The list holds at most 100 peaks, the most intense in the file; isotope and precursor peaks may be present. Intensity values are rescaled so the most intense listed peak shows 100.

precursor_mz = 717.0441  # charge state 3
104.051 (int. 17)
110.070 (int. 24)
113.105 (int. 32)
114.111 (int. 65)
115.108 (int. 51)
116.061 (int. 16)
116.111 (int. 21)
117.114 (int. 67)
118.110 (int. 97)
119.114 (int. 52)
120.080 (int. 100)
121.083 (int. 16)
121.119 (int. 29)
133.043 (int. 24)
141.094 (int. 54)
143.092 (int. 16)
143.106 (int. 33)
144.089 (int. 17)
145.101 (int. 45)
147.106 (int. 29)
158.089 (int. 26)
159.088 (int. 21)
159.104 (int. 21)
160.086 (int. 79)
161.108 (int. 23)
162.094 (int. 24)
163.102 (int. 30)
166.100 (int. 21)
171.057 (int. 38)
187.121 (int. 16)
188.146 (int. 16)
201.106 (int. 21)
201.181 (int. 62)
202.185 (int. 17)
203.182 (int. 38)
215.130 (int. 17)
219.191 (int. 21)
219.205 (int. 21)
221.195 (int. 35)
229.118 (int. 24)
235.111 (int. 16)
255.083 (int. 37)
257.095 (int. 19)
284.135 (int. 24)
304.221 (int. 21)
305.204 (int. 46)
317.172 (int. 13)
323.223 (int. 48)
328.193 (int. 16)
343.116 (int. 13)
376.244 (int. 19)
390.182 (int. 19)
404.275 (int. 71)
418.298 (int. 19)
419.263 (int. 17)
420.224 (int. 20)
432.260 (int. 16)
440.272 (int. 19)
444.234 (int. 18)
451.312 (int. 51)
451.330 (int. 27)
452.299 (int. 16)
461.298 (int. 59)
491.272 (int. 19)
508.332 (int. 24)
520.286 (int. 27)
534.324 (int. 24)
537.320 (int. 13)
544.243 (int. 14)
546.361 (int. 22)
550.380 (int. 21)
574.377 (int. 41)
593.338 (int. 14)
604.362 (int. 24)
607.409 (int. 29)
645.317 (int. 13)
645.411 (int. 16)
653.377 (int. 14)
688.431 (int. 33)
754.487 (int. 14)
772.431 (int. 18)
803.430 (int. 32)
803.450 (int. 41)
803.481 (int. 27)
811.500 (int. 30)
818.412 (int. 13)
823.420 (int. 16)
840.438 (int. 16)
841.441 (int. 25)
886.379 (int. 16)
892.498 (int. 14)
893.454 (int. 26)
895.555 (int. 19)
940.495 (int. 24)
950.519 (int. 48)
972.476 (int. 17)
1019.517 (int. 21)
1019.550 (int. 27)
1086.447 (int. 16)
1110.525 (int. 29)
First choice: (itraq8)-VGINDFC(cam)PMGFGVK(itraq8)
Certainty: secure, 99%
Other contenders: -
Mods: an iTRAQ 8-plex tag on the N-terminus, carbamidomethylation on C7 and an iTRAQ 8-plex tag on K14; Molecular formula: C83[13C]14H153N23[15N]2O25S2; Share of listed intensity explained: 32%; Bonds covered: 12 of 13; Protein: Biglycan (Bgn, P28653); Protein positions: 316-329; Observed mass: 2148.110 Da
Peaks accounted for:
118.110: tag reporter
404.275: b_1
117.114: tag reporter
114.111: tag reporter
461.298: b_2
119.114: tag reporter
115.108: tag reporter
451.312: y_1
950.519: b_6
574.377: b_3
803.450: b_5
688.431: b_4
113.105: tag reporter
811.500: y_5
121.119: tag reporter
607.409: y_3
520.286: y_7^2
133.043: C(cam) immonium
550.380: y_2
116.111: tag reporter
104.051: M immonium
754.487: y_4

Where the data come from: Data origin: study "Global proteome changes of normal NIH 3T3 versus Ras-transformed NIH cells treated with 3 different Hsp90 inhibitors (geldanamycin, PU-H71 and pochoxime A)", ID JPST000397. Sampled organism(s): Mus musculus. An isogenic pair of normal and Ras-transformed NIH-3T3 mouse fibroblasts was used to test how three chemically different Hsp90 inhibitors (geldanamycin, PU-H71, pochoxime A) change the proteome, and whether transformed cells are more sensitive. Cells were treated at IC25 doses or with DMSO for 24 h, and the eight conditions were multiplexed with iTRAQ 8-plex in three biological experiments, each fractionated before LC-MS/MS. Conditions of this sample: material: cultured fibroblast cells; time: 24 h treatment; medium: DMEM with 10% fetal bovine serum; mixed in run: normal NIH-3T3 and Ras-transformed NIH-3T3 cells treated with vehicle (DMSO), geldanamycin, PU-H71 or pochoxime A. The protease here was trypsin. Acquired on TripleTOF 5600.